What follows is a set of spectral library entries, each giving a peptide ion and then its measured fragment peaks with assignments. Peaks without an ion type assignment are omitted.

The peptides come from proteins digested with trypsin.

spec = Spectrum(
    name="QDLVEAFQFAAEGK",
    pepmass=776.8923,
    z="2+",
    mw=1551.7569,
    moz=np.array([86.094, 186.124, 204.130, 216.092, 219.112, 226.077, 227.063, 229.115, 244.087, 300.153, 315.163, 329.151, 333.176, 339.164, 340.151, 347.171, 348.159, 357.179, 404.211, 475.254, 476.219, 567.286, 605.282, 622.318, 638.312, 750.395, 785.396, 897.463, 913.449, 968.489, 1097.563]),
    intensity=np.array([34, 15, 45, 21, 28, 91, 43, 39, 100, 21, 67, 19, 36, 45, 36, 32, 26, 77, 34, 54, 17, 24, 17, 50, 28, 17, 11, 20, 26, 37, 24]),
    label=["imm(L/I)", "y2-18", "y2", "a2", "internal AF", "b2-18", "b2-17", "internal DL", "b2", "internal VEA", "y3-18", "internal AAEG", "y3", "b3-18", "b3-17", "internal AFQ", "internal EAF", "b3", "y4", "y5", "y9-17^2", "b5-18", "y6-17", "y6", "b6-18", "y7", "b7-18", "y8", "b8-18", "y9", "y10"]
)
Assignment confidence: 99%

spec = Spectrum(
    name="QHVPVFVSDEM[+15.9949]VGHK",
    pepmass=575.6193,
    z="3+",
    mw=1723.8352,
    moz=np.array([110.069, 120.081, 248.111, 249.096, 266.120, 304.133, 341.187, 365.199, 445.214, 570.256, 587.294, 690.375, 708.401, 716.334, 918.421]),
    intensity=np.array([21, 64, 21, 100, 28, 21, 43, 28, 14, 14, 21, 14, 21, 14, 14]),
    label=["imm(H)", "imm(F)", "b2-18", "b2-17", "b2", "internal M[+15.9949]VG", "y3", "b3", "b4-17", "y5-17", "y5", "b6-18", "b6", "y6", "y8"]
)
Assignment confidence: 99%